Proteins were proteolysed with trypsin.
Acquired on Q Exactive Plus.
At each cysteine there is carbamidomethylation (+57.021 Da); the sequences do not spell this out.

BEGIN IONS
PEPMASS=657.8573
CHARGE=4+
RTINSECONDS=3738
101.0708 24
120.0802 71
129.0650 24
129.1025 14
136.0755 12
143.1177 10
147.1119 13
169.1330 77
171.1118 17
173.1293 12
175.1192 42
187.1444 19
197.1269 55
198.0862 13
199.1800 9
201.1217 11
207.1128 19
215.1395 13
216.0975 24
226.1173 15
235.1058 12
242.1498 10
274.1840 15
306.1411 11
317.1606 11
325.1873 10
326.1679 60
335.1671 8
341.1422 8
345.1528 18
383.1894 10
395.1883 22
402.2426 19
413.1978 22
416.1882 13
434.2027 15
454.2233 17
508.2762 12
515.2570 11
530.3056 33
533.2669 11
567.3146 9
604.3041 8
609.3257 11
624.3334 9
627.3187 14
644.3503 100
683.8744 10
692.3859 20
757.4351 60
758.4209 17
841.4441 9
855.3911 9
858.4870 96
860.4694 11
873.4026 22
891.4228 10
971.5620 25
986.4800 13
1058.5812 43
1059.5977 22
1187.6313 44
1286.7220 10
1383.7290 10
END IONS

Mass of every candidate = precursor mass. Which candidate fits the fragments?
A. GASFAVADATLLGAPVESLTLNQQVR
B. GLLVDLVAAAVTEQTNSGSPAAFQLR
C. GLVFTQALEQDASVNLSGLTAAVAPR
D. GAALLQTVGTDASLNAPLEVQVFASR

Choice A (GASFAVADATLLGAPVESLTLNQQVR).

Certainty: 99%
Interpreted peaks: 175.1192 is y_1, 274.1840 is y_2, 402.2426 is y_3, 530.3056 is y_4, 644.3503 is y_5, 757.4351 is y_6, 858.4870 is y_7, 971.5620 is y_8, 1058.5812 is y_9, 1187.6313 is y_10, 1286.7220 is y_11, 692.3859 is y_12^2, 129.0650 is b_2, 216.0975 is b_3, 434.2027 is b_5, 533.2669 is b_6, 604.3041 is b_7, 891.4228 is b_10, 627.3187 is y_5-NH3, 841.4441 is y_7-NH3, 683.8744 is y_12-NH3^2, 198.0862 is b_3-H2O, 345.1528 is b_4-H2O, 416.1882 is b_5-H2O, 515.2570 is b_6-H2O, 873.4026 is b_10-H2O, 986.4800 is b_11-H2O, 101.0708 is a_2, 143.1177 is internal AV-CO, 169.1330 is internal PV-CO, 171.1118 is internal AV, 173.1293 is internal SL-CO, 187.1444 is internal TL-CO, 197.1269 is internal PV, 201.1217 is internal SL, 207.1128 is internal SF-CO, 215.1395 is internal TL, 226.1173 is internal GAP, 235.1058 is internal SF, 242.1498 is internal AVA, 325.1873 is internal GAPV, 326.1679 is internal PVE, 120.0802 is F immonium